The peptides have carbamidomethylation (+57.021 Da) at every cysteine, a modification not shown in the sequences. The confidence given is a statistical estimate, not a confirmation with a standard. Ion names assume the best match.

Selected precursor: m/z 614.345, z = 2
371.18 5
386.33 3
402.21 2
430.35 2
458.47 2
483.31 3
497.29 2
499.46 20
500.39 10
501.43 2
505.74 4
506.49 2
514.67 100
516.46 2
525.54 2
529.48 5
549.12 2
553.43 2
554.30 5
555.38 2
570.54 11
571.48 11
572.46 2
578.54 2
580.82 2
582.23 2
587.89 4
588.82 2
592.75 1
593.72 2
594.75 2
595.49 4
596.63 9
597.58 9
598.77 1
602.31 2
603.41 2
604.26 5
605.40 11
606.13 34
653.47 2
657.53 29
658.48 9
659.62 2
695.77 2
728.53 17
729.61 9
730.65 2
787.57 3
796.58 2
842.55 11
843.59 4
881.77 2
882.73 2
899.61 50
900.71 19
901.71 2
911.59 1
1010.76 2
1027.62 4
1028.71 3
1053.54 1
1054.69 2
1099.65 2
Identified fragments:
  386.33 b4
  483.31 b5-NH3
  499.46 y4
  500.39 b5
  501.43 b5+i
  514.67 y10²⁺
  570.54 y5
  605.40 p-H2O²⁺
  657.53 y6
  658.48 b7
  659.62 b7+i
  728.53 y7
  842.55 y8
  843.59 y8+i
  899.61 y9
  900.71 y9+i
  1027.62 y10
  1028.71 y10+i
Best hit: SIKGNASAPNLR (confident)
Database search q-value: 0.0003; Species: Trypanosoma brucei

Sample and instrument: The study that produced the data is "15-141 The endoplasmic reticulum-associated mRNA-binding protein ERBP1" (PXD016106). The biological source of the sample is Trypanosoma brucei. Recorded for this sample: material: bloodstream-form cells, affinity-purified protein complexes; extract: tandem affinity purification eluate. Proteolytic enzyme: trypsin. For these measurements the instrument was LTQ Orbitrap and fragmentation was done by CID. Fragment tolerance: 0.5 m/z.